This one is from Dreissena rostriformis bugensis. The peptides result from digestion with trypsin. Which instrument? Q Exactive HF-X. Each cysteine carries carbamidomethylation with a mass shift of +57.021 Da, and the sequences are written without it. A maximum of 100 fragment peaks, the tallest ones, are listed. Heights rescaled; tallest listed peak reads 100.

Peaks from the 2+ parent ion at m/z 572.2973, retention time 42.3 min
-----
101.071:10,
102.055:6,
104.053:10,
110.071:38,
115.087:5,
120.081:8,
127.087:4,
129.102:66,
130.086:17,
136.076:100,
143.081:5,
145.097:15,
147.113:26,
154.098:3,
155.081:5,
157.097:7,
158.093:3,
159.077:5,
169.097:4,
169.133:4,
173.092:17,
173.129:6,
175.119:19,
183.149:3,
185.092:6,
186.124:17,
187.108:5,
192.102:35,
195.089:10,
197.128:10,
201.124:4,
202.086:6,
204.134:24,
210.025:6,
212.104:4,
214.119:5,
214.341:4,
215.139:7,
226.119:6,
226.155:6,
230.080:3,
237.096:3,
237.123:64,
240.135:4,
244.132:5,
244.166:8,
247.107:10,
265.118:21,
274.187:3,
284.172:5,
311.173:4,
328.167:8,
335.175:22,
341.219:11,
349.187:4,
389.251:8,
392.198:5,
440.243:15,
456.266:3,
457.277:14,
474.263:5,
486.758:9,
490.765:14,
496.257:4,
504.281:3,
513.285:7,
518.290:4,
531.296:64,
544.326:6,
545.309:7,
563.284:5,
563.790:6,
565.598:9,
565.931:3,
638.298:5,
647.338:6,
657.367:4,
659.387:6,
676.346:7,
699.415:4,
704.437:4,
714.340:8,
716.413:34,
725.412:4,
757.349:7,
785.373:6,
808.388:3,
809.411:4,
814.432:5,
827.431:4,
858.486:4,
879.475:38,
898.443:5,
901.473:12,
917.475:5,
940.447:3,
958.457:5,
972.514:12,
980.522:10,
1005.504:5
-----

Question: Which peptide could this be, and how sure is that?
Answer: YTYGKPVMGK, 0.99

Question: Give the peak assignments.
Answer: 136.076 [immonium Y], 129.102 [y(1)-H2O+], 237.123 [a(2)+], 531.296 [y(5)+], 879.475 [y(8)+], 716.413 [y(7)+], 147.113 [y(1)+], 204.134 [y(2)+], 335.175 [y(3)+], 265.118 [b(2)+], 186.124 [y(2)-H2O+], 130.086 [y(1)-NH3+], 440.243 [y(8)++], 490.765 [y(9)++], 980.522 [y(9)+], 197.128 [internal-PV], 247.107 [b(2)-H2O+], 104.053 [immonium M], 328.167 [internal-PVM], 659.387 [y(6)+], 226.155 [internal-KP], 187.108 [y(2)-NH3+], 809.411 [b(7)+], 349.187 [internal-YGK], 169.133 [internal-PV-CO], 456.266 [internal-KPVM]

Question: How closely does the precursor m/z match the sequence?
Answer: The deviation from the calculated m/z of 572.2970 is +0.6 ppm.

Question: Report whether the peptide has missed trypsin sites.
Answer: Missed cleavages: none.